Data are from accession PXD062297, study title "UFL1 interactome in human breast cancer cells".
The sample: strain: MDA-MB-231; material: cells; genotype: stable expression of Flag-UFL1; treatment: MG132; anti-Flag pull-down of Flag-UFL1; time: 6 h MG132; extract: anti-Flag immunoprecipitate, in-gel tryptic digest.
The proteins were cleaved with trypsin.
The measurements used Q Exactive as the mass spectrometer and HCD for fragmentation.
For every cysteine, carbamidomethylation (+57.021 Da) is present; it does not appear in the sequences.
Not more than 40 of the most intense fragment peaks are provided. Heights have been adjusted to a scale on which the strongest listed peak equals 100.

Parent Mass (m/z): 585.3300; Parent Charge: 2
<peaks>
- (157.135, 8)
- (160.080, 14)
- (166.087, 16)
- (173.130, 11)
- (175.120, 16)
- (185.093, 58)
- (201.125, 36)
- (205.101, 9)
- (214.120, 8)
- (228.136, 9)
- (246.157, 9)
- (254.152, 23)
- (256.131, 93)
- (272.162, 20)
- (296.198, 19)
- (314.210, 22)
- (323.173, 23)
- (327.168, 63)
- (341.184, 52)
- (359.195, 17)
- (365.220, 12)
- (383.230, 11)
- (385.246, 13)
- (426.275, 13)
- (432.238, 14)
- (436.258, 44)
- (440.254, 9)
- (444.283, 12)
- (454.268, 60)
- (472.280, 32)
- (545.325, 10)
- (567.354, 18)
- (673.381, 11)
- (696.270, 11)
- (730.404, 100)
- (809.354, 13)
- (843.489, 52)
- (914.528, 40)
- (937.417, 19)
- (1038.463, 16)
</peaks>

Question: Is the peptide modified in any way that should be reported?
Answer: Yes, the peptide has acetylation on the N-terminus.

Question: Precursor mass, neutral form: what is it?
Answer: 1168.645 Da, found by subtracting 1.00728 from the m/z and multiplying the difference by 2.

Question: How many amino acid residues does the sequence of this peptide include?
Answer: Residue count: 11.

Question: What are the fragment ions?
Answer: y1 = 175.120, y2 = 246.157, y3 = 432.238, y4 = 545.325, y5 = 673.381, y6 = 730.404, y7 = 843.489, y8 = 914.528, b2 = 185.093, b3 = 256.131, b4 = 327.168, b5 = 440.254, a3 = 228.136, int(AAA) = 214.120

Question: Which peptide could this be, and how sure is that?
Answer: [+42.0106]-AAAALGQIWAR
Certainty: high, 99%

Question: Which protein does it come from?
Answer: Branched-chain-amino-acid aminotransferase, mitochondrial (BCAT2, O15382), residues 2 to 12.

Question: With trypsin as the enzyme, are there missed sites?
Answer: Zero.